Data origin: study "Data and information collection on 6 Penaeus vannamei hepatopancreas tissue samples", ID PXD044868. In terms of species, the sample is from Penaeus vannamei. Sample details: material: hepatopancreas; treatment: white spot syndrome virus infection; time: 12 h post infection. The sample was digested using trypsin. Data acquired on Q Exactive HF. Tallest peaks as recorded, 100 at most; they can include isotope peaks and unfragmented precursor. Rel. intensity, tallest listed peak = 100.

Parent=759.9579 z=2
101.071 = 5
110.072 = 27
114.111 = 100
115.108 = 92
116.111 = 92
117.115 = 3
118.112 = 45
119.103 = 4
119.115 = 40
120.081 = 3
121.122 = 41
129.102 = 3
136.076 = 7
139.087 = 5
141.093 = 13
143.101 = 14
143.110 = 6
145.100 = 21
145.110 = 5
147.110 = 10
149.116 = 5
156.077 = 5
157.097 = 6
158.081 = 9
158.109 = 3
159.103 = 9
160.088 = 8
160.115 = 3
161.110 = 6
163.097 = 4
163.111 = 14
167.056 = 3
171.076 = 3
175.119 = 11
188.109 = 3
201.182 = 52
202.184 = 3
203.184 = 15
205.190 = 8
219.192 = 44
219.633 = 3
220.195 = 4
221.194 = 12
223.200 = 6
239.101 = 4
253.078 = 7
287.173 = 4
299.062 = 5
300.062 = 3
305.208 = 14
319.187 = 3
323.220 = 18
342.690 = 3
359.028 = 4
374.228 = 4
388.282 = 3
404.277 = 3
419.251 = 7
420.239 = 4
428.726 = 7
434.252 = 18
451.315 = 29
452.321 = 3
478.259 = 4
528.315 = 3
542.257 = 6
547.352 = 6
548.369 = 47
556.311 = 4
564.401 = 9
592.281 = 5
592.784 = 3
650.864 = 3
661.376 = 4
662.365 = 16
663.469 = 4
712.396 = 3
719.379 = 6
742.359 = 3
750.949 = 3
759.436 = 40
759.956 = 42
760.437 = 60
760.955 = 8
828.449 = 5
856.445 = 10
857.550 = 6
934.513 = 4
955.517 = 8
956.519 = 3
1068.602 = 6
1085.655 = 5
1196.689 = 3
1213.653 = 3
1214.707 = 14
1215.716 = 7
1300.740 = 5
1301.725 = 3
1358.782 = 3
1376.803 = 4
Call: (itraq8)-ELDGHVLK(itraq8)
Probability correct: 0.99
Modifications: an iTRAQ 8-plex tag on the N-terminus and an iTRAQ 8-plex tag on K8 | Share of listed intensity explained: 49% | Measured neutral mass: 1517.901 Da | Residues whose order the peaks leave open: L2-D3
Peaks accounted for:
ion	m/z
immonium H	110.072
tag reporter	114.111
tag reporter	115.108
tag reporter	116.111
tag reporter	117.115
tag reporter	118.112
tag reporter	119.103
tag reporter	119.115
tag reporter	121.122
b5²⁺	428.726
b1	434.252
y1	451.315
y1+i	452.321
b6²⁺	478.259
y2	564.401
b3	662.365
y3	663.469
b4	719.379
precursor-H2O²⁺	750.949
precursor²⁺	759.956
a5	828.449
b5	856.445
y5	857.550
b6	955.517
b6+i	956.519
b7	1068.602
y7	1085.655